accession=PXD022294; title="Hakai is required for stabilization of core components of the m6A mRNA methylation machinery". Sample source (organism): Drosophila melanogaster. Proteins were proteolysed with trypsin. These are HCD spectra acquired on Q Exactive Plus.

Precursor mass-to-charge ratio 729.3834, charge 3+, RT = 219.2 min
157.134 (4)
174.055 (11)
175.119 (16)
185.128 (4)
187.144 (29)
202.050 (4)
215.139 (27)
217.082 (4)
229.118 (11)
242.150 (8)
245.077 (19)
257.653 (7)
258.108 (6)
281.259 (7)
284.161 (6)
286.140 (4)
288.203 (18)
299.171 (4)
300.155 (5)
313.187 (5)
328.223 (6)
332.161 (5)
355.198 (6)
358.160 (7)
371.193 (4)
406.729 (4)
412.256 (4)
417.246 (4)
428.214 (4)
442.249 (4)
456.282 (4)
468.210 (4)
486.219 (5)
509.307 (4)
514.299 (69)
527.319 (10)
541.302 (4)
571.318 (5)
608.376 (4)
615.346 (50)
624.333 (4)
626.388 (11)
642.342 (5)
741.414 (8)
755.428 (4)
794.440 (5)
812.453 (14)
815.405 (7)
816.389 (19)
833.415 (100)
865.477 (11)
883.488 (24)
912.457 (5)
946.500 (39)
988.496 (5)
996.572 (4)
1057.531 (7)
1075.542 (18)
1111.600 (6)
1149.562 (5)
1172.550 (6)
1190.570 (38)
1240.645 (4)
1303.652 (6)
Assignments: 157.13 (internal-AL-CO); 175.12 (y1); 185.13 (internal-AL); 187.14 (a2); 215.14 (b2); 217.08 (internal-DE-CO); 229.12 (internal-LD); 242.15 (internal-LQ); 245.08 (internal-DE); 257.65 (y4 2+); 258.11 (internal-DAA); 286.14 (internal-AVD); 288.20 (y2); 299.17 (y5-H2O 2+); 300.16 (internal-ALD); 313.19 (internal-LQA); 328.22 (b3); 332.16 (internal-IW(+31.99)); 358.16 (internal-LDE); 371.19 (internal-DAAL); 412.26 (internal-LQAV); 417.25 (y3); 456.28 (b4); 509.31 (b5-H2O); 514.30 (y4); 527.32 (b5); 608.38 (b6-H2O); 615.35 (y5); 626.39 (b6); 741.41 (b7); 794.44 (b8-H2O); 812.45 (b8); 815.41 (y6-H2O); 816.39 (y6-NH3); 833.42 (y6); 865.48 (b9-H2O); 883.49 (b9); 946.50 (y7); 996.57 (b10); 1057.53 (y8-H2O); 1075.54 (y8); 1111.60 (b11); 1172.55 (y9-H2O); 1190.57 (y9); 1240.65 (b12); 1303.65 (y10)
Best hit: TLLQAVDAALDEIW(+31.99)TPELR, highly likely, 90%
PTMs: dioxidation on W14
Elemental formula: C97H156N24O33
Precursor error: +0.8 ppm
Matched intensity: 88%
Neutral mass: 2185.128 Da